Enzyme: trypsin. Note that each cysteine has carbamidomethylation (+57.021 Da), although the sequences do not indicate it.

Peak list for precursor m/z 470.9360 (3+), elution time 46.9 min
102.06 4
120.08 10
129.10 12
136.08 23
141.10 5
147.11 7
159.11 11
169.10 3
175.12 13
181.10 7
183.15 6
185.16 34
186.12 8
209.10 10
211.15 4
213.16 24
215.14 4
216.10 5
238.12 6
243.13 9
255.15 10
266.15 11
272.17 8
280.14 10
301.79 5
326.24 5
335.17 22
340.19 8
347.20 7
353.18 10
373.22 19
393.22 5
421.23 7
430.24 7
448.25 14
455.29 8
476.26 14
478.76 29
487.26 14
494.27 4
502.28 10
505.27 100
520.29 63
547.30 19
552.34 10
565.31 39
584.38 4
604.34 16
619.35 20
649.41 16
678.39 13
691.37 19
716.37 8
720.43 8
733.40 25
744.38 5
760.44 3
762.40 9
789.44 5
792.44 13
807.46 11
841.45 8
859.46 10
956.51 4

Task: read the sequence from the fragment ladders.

Converting the precursor at m/z 470.9360 (3+) to neutral mass gives 1409.786 Da.

y-ion ladder, read starting at the C-terminus, from H2O plus a proton (19.018):
y1 175.12: +156.10 = R
y2 272.17: +97.05 = P
y3 373.22: +101.05 = T
y4 520.29: +147.07 = F
y5 619.35: +99.06 = V
y6 733.40: +114.05 = N
Remainder from the last y ion to MH+: 677.39 = a gap, not read here

Beginning at a proton (1.007), read the b ions from the N-terminus:
b2 209.10: +208.09 = a gap consistent with A + H
b3 280.14: +71.04 = A
b4 393.22: +113.08 = L/I
b5 494.27: +101.05 = T
b6 565.31: +71.04 = A
b7 678.39: +113.08 = L/I
b8 792.44: +114.05 = N

Reading, N- to C-terminus: [208.09 Da]ALTALNVFTPR (unresolved stretches are given as masses). Leu and Ile weigh the same, so both are written L.

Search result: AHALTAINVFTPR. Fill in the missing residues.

208.09: AH, 208.096 by calculation
Peptide mass: 1409.778 Da (calculated).

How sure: 0.90
Matched peaks: {"y1": 175.12, "y2": 272.17, "y3": 373.22, "y4": 520.29, "y5": 619.35, "y6": 733.40, "b2": 209.10, "b3": 280.14, "b4": 393.22, "b5": 494.27, "b6": 565.31, "b7": 678.39, "b8": 792.44, "y2-NH3": 255.15, "y4-H2O": 502.28, "y6-NH3": 716.37, "b5-H2O": 476.26, "b6-H2O": 547.30, "imm(F)": 120.08}